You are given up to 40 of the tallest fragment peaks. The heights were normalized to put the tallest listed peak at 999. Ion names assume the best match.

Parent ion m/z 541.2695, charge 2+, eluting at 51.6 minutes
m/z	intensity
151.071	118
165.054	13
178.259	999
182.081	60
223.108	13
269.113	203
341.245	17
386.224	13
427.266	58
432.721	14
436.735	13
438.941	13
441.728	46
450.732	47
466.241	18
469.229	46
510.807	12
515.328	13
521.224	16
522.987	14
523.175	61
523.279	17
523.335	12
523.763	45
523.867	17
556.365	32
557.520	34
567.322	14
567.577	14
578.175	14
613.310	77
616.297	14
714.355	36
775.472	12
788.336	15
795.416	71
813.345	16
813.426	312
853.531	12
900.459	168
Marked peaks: 182.081 y(1); 269.113 y(2); 441.728 b(8)-H2O^2+; 450.732 b(8)^2+; 466.241 b(4); 469.229 y(4); 613.310 b(5); 616.297 y(5); 714.355 b(6); 795.416 b(7)-H2O; 813.426 b(7); 900.459 b(8)
Leading candidate: SQHIFTVSY
Match probability: 0.99
Modifications: none
Molecular formula: C50H72N12O15
Calculated mass: 1080.5240 Da
Mass error: +0.4 ppm
Matched intensity: 40%
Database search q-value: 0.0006
From protein: Receptor-type tyrosine-protein phosphatase zeta (PTPRZ1, P23471)
Location: 936-944
Observed mass: 1080.524 Da

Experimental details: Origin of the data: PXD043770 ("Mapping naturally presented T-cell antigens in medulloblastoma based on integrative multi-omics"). Species sampled: Homo sapiens. Immunopeptidomics atlas of medulloblastoma: HLA class I and class II peptides were immunoprecipitated from tumors of patients and sequenced by LC-MS/MS to find tumor-associated antigens, compared against a benign immunopeptidome database and integrated with transcriptomic and epigenetic data. Each tumor gives HLA class I and, for some, class II eluates, often with repeated injections. The sample: material: brain tumor tissue; clinical group: medulloblastoma; extract: HLA class I immunoprecipitation (W6/32). The workflow contained no protease digestion step. Note that the data were acquired on Orbitrap Fusion Lumos with CID fragmentation.